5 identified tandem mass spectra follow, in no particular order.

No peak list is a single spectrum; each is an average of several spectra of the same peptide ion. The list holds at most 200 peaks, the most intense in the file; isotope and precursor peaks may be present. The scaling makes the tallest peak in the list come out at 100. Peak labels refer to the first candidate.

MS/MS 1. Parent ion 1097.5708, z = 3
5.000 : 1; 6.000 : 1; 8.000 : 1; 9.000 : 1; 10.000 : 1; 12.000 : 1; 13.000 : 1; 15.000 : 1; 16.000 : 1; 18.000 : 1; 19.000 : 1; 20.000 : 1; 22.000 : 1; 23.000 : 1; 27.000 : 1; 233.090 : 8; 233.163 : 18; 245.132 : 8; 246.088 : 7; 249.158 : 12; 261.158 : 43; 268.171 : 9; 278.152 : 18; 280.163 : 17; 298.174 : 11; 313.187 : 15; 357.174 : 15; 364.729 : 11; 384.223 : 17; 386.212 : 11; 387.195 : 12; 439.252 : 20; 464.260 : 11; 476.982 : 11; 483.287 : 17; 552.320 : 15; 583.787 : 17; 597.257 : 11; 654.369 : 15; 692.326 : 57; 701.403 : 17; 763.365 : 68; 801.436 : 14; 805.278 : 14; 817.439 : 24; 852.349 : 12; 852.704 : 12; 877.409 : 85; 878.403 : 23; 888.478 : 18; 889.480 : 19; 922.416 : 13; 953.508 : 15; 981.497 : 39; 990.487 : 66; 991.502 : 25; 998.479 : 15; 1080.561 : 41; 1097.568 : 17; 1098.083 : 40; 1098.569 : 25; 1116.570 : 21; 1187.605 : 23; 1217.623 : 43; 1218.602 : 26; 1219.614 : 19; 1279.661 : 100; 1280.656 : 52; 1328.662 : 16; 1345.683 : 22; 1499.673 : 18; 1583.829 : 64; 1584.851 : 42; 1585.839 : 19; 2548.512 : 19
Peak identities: 233.163 (FL-CO internal), 245.132 (LM internal), 261.158 (FL internal), 278.152 (y_2), 357.174 (N(deam)LQ internal), 439.252 (PVIE internal), 552.320 (b_4), 583.787 (b_11²⁺), 692.326 (y_6), 763.365 (y_7), 877.409 (y_8), 878.403 (y_8 13C), 953.508 (a_8), 981.497 (b_8), 990.487 (y_9), 991.502 (y_9 13C), 1097.568 (precursor³⁺), 1217.623 (y_11), 1279.661 (b_12), 1280.656 (b_12 13C), 1345.683 (y_12)
Interpretation: KFLYDTNVGAGLPVIEN(deam)LQNLLNAGDELMK
Estimated confidence: very likely, 85%
Also possible: none of these [long shot, 15%]
Source protein: Bifunctional aspartokinase/homoserine dehydrogenase 1 (thrA, P00561)

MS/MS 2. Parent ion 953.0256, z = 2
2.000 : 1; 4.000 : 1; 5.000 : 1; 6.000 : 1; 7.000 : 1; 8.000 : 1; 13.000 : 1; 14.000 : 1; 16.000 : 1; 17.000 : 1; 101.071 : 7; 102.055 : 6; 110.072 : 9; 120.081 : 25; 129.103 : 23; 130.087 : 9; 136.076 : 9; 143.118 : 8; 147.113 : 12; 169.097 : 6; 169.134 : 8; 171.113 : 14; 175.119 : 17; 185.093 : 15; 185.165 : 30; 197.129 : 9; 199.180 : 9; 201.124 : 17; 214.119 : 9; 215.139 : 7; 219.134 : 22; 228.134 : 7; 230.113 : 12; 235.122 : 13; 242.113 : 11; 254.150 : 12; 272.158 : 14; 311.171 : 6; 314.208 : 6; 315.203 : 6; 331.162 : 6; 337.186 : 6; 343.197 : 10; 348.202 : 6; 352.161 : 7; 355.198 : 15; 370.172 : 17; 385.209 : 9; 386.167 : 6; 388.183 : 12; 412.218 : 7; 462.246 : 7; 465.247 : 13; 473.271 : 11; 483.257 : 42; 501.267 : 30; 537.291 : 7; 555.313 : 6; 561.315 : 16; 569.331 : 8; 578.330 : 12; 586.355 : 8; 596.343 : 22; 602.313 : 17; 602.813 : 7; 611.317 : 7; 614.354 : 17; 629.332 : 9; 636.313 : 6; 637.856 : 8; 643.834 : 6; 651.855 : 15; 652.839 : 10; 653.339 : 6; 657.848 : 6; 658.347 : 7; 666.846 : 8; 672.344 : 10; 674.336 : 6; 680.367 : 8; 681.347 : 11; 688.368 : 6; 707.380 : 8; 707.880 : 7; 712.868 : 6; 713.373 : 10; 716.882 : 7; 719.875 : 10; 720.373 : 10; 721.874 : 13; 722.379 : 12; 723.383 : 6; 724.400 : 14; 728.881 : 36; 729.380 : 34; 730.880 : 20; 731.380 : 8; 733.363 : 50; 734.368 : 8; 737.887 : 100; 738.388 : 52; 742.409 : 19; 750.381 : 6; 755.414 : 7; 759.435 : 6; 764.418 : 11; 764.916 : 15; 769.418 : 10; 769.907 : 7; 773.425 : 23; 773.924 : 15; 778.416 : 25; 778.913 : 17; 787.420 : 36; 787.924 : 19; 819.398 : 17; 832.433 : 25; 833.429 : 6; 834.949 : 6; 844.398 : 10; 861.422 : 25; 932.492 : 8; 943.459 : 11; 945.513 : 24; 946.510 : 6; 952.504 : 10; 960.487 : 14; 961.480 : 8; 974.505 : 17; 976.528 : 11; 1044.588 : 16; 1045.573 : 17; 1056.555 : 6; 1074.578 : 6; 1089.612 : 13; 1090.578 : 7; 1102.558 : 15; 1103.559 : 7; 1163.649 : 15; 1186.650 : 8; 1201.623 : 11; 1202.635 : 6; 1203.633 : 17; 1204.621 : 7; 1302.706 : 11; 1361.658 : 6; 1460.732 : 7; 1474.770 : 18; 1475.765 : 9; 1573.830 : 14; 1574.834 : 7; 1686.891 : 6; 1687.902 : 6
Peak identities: 101.071 (immonium Q), 102.055 (y_1-H2O), 110.072 (immonium H), 143.118 (a_2), 171.113 (b_2), 201.124 (y_2-H2O), 214.119 (NV internal), 219.134 (y_2), 228.134 (IN internal), 230.113 (TGA internal), 235.122 (PH internal), 254.150 (b_3-H2O), 272.158 (b_3), 314.208 (y_3-H2O), 331.162 (TTGA internal), 343.197 (TGAI internal), 348.202 (PHI internal), 355.198 (b_4-H2O), 385.209 (GDVL internal), 386.167 (NVGD internal), 412.218 (b_5-H2O), 462.246 (PHIN internal), 473.271 (a_6), 483.257 (b_6-H2O), 501.267 (b_6), 561.315 (PHINV internal), 586.355 (a_7), 596.343 (b_7-H2O), 602.313 (b_12²⁺), 602.813 (b_12²⁺ 13C), 614.354 (b_7), 637.856 (y_12-NH3²⁺), 651.855 (b_13²⁺), 680.367 (b_14²⁺), 724.400 (b_8-H2O), 728.881 (b_15-H2O²⁺), 729.380 (b_15-H2O²⁺ 13C), 737.887 (b_15²⁺), 738.388 (b_15²⁺ 13C), 742.409 (b_8), 778.416 (b_16-H2O²⁺), 778.913 (b_16-H2O²⁺ 13C), 787.420 (b_16²⁺), 787.924 (b_16²⁺ 13C), 834.949 (b_17-H2O²⁺), 976.528 (b_10), 1089.612 (b_11), 1163.649 (y_11), 1186.650 (b_12-NH3), 1203.633 (b_12), 1204.621 (b_12 13C), 1302.706 (b_13), 1474.770 (b_15), 1475.765 (b_15 13C), 1573.830 (b_16), 1574.834 (b_16 13C), 1686.891 (b_17), 1687.902 (b_17 13C)
Interpretation: IGTTGAIQPHINVGDVLVT
Estimated confidence: near certain, 99%
Source protein: Uridine phosphorylase (udp, P12758)

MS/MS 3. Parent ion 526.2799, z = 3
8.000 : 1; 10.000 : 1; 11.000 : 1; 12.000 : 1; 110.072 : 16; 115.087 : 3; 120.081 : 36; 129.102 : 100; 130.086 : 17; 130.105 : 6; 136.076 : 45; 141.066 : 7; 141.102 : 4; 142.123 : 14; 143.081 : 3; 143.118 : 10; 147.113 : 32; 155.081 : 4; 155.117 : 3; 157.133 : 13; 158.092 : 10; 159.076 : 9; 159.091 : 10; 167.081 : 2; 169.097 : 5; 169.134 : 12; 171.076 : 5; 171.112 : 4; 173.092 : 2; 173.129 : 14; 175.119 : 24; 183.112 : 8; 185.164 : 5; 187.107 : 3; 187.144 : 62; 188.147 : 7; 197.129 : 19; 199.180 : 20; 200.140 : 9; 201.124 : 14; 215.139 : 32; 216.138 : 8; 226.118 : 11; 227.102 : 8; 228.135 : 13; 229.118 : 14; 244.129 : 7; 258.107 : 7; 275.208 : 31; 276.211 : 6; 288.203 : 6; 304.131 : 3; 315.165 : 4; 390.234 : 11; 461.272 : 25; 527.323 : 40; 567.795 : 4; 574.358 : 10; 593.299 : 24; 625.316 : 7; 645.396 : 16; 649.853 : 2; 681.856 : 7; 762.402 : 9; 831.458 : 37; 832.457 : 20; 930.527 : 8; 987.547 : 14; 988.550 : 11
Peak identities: 129.102 (y_1-H2O), 130.086 (y_1-NH3), 130.105 (y_1-H2O 13C), 147.113 (y_1), 187.107 (y_3-NH3²⁺), 187.144 (a_2), 188.147 (a_2 13C), 197.129 (b_2-H2O), 215.139 (b_2), 258.107 (GEA internal), 275.208 (y_2), 276.211 (y_2 13C), 304.131 (M(ox)GV internal), 315.165 (ADK internal), 390.234 (y_3), 461.272 (y_4), 567.795 (y_11²⁺), 574.358 (y_5), 645.396 (y_6), 649.853 (y_13-CH4SO²⁺), 681.856 (y_13²⁺), 831.458 (y_8), 832.457 (y_8 13C), 930.527 (y_9), 987.547 (y_10), 988.550 (y_10 13C)
Interpretation: ITLN(deam)M(ox)GVGEAIADKK
Estimated confidence: near certain, 99%
Source protein: Large ribosomal subunit protein uL5 (rplE, P62399)

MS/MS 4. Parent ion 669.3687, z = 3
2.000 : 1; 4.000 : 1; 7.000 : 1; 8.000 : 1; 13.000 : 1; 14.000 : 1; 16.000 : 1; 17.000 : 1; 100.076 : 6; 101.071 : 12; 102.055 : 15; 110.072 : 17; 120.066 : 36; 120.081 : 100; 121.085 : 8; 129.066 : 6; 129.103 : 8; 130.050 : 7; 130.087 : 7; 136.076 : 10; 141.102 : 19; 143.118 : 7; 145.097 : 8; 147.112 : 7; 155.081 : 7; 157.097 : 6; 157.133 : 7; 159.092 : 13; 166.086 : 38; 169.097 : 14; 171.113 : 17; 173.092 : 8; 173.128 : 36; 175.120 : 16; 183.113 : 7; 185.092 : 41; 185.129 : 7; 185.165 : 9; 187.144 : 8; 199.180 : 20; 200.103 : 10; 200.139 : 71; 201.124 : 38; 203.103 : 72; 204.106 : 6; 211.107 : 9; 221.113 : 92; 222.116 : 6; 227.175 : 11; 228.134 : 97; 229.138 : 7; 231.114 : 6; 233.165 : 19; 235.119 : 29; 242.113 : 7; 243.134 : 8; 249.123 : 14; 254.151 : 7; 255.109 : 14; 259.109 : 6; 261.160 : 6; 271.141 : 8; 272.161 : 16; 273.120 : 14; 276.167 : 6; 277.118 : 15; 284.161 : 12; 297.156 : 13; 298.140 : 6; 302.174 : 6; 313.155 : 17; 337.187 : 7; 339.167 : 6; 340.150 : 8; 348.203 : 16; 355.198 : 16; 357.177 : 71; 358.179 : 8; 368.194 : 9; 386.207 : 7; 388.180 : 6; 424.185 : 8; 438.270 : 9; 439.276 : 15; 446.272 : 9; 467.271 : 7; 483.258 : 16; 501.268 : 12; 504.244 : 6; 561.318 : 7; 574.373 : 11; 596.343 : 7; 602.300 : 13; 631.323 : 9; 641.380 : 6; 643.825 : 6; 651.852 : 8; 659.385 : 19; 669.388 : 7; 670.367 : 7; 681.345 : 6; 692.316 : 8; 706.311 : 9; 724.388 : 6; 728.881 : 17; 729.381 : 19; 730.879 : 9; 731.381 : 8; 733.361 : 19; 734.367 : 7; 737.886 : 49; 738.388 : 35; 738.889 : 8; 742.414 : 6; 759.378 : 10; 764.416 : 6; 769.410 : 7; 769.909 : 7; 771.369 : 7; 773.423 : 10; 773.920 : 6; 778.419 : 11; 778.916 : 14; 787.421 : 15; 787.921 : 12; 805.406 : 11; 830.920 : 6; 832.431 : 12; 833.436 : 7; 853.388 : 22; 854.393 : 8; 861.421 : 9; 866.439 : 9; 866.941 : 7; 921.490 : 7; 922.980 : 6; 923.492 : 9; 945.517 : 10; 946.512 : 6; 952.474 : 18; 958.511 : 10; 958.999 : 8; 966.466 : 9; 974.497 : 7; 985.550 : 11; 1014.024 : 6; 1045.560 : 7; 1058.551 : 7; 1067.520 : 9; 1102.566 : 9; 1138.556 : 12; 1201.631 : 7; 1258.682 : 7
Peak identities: 101.071 (immonium Q), 102.055 (y_1-H2O), 110.072 (immonium H), 120.066 (y_1), 143.118 (a_2), 171.113 (b_2), 203.103 (y_2-H2O), 204.106 (y_2-H2O 13C), 221.113 (y_2), 222.116 (y_2 13C), 254.151 (b_3-H2O), 271.141 (NVG internal), 272.161 (b_3), 302.174 (y_3-H2O), 348.203 (PHI internal), 355.198 (b_4-H2O), 483.258 (b_6-H2O), 501.268 (b_6), 561.318 (PHINV internal), 596.343 (b_7-H2O), 728.881 (b_15-H2O²⁺), 729.381 (b_15-H2O²⁺ 13C), 737.886 (b_15²⁺), 738.388 (b_15²⁺ 13C), 738.889 (b_15²⁺ 13C2), 742.414 (b_8), 778.419 (b_16-H2O²⁺), 778.916 (b_16-H2O²⁺ 13C), 787.421 (b_16²⁺), 787.921 (b_16²⁺ 13C), 958.511 (b_10-H2O)
Interpretation: IGTTGAIQPHINVGDVLVTT
Estimated confidence: very likely, 90%
Source protein: Uridine phosphorylase (udp, P12758)

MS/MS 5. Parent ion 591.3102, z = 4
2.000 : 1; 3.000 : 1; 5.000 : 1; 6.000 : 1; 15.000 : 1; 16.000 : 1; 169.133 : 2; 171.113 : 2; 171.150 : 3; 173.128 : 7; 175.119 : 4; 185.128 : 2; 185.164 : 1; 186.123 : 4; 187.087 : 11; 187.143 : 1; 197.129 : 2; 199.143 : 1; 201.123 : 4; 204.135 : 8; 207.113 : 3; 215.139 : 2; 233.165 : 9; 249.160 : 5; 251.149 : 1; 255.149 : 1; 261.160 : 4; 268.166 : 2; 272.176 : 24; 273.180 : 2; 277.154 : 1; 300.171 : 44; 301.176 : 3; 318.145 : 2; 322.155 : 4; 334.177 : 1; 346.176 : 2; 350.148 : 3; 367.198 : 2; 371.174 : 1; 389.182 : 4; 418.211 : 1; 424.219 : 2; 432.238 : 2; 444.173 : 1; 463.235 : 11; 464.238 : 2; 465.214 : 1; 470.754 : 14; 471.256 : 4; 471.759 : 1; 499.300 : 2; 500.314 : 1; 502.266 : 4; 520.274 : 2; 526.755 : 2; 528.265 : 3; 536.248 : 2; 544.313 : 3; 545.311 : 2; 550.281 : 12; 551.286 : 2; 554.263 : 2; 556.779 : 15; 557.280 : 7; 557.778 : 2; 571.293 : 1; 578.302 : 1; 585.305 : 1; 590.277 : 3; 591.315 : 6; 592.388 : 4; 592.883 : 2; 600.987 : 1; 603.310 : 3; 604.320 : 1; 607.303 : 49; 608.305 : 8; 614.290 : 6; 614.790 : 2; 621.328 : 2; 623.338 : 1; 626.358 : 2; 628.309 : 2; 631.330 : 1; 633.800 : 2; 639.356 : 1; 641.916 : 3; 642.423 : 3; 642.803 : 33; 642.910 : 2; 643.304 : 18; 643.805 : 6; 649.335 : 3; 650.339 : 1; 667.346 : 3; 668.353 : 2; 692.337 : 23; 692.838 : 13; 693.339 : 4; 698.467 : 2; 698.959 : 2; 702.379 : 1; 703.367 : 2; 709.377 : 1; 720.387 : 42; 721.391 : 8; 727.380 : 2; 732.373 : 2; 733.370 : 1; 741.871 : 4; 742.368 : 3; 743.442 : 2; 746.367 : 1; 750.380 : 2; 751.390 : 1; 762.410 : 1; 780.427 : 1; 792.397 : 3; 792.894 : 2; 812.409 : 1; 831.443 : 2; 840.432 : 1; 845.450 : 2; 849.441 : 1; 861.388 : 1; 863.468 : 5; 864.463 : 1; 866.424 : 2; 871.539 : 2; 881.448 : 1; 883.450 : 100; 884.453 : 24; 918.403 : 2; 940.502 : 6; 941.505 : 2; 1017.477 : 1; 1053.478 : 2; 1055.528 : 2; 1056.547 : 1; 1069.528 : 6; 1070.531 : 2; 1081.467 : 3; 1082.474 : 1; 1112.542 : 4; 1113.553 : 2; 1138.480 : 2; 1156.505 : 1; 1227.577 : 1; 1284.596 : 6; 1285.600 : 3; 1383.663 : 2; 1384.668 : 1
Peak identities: 186.123 (y_2-H2O), 204.135 (y_2), 233.165 (a_2), 261.160 (b_2), 367.198 (y_3), 424.219 (y_4), 470.754 (y_9²⁺), 471.256 (y_9²⁺ 13C), 471.759 (y_9²⁺ 13C2), 528.265 (y_16³⁺), 554.263 (y_5-NH3), 571.293 (y_5), 578.302 (b_5-H2O), 591.315 (precursor⁴⁺), 628.309 (y_6), 633.800 (y_13-NH3²⁺), 639.356 (a_6), 649.335 (b_6-H2O), 650.339 (b_6-H2O 13C), 667.346 (b_6), 668.353 (b_6 13C), 727.380 (y_7), 732.373 (y_15-H2O²⁺), 750.380 (y_22³⁺), 762.410 (b_7-H2O), 780.427 (b_7), 863.468 (b_8-H2O), 864.463 (b_8-H2O 13C), 940.502 (y_9), 941.505 (y_9 13C)
Interpretation: IFSFTALTVVGDGNGRVGFGYGK
Estimated confidence: near certain, 99%
Source protein: Small ribosomal subunit protein uS5 (rpsE, P0A7W1)

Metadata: Species sampled: Escherichia coli. The data were collected using HCD fragmentation.